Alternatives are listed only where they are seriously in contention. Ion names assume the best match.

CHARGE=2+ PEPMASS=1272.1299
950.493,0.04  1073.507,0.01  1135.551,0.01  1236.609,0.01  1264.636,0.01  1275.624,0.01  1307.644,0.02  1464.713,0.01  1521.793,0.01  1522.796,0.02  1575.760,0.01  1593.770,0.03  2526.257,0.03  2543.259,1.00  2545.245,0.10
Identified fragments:
m/z 950.493: y8
m/z 1307.644: y11 +DLE
m/z 1521.793: y13 +LT
m/z 1135.551: b11
m/z 1236.609: b12 +T
m/z 1464.713: b14 +DL
m/z 1593.770: b15 +E
m/z 1575.760: b15-H2O
m/z 2543.259: parent
m/z 1522.796: y13 isotope
Candidates, best first: {"TVSGNTVEYALTDLEPATEYTLR": "tentative, 60%"}

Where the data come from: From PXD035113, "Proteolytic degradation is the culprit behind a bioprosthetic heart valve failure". The sample originates from Homo sapiens. Digest: trypsin. Instrument = maXis.